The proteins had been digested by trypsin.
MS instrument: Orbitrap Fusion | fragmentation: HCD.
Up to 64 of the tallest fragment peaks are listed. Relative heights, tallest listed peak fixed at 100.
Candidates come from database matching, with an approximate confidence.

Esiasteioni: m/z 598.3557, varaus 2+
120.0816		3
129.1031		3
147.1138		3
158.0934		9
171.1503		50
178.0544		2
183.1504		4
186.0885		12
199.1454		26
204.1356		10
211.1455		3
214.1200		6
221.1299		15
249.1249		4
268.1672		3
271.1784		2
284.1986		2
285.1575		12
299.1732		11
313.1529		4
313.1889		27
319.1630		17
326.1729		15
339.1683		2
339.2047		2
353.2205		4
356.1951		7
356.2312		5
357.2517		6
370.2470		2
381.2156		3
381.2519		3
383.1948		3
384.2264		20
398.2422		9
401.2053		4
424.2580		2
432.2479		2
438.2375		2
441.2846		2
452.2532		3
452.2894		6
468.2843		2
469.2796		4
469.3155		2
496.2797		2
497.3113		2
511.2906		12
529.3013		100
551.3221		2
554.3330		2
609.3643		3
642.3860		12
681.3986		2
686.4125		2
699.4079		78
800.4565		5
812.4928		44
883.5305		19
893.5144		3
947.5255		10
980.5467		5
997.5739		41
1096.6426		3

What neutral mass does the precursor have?
1194.697 Da, from (m/z − 1.00728) × 2.

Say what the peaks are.
y1 147.1138; y2 204.1356; y3 319.1630; y4 432.2479; y5 529.3013; y6 642.3860; y7 699.4079; y8 812.4928; y9 883.5305; y10 997.5739; y11 1096.6426; b2 199.1454; b3 313.1889; b4 384.2264; b5 497.3113; b6 554.3330; y1-H2O 129.1031; y5-H2O 511.2906; y7-H2O 681.3986; y10-NH3 980.5467; a2 171.1503; a4 356.2312; a5 469.3155; internal NA-CO 158.0934; internal LP-CO 183.1504; internal NA 186.0885; internal LP 211.1455; internal VN 214.1200; internal GLP 268.1672; internal LGL 284.1986; internal VNA 285.1575; internal NAL 299.1732; internal PID 326.1729; internal NALG 356.1951; internal LGLP 381.2519; internal PIDG 383.1948; internal VNAL 398.2422

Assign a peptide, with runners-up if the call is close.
{"VVNALGLPIDGK": "99%"}
Probably mixed in: TFFNTVEPIK, 2+, precursor 598.32. Ions: b2 249.1249; y3 357.2517; y6 686.4125; y7 800.4565; y8 947.5255